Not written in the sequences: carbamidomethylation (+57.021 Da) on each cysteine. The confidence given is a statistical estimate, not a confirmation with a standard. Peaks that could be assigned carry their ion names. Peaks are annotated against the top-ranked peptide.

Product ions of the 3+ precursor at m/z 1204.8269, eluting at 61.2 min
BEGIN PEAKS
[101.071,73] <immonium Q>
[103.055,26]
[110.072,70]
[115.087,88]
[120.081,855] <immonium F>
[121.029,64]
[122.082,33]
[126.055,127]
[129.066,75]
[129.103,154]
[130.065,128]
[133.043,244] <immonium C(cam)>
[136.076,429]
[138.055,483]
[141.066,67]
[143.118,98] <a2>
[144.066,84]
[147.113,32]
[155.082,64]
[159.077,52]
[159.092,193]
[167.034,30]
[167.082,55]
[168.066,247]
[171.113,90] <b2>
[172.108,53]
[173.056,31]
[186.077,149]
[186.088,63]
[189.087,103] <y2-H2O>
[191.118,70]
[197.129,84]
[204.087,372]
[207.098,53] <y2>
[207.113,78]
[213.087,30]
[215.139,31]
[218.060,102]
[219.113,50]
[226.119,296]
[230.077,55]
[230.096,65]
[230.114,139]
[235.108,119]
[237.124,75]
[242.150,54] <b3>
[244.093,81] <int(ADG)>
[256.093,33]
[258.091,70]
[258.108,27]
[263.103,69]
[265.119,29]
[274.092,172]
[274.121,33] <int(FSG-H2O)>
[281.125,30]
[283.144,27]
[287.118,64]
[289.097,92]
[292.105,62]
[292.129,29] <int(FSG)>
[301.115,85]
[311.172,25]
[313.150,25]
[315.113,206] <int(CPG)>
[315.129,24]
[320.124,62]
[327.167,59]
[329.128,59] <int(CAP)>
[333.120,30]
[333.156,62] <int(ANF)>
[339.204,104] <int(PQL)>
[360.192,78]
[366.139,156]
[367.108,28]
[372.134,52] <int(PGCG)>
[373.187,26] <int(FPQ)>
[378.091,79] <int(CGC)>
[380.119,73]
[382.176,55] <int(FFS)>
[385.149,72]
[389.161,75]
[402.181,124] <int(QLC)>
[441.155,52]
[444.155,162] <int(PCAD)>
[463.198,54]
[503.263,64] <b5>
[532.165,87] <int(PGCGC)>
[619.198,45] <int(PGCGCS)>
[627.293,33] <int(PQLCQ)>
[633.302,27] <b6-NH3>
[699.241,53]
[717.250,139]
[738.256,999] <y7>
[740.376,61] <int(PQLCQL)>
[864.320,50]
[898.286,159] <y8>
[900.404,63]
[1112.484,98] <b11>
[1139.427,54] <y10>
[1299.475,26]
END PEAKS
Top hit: AVANFFSGSCAPCADGTDFPQLCQLCPGCGCST
Estimated confidence: 90%
Modifications: only the fixed ones
Calculated monoisotopic mass: 3611.4343 Da
Precursor error: +6.8 ppm
Matched intensity: 41%
Organism: Homo sapiens
Residues whose order the peaks leave open: A1-V2, N4-F5, F6-A11, P12-C23, Q24-L25, P27-C31, S32-T33

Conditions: This one is from Homo sapiens. Sample conditions: material: plasma; extract: strong anion exchange eluate, 1.6 M NaCl, chondroitinase ABC; method: Q Exactive, HCD. The peptide ions were fragmented by HCD.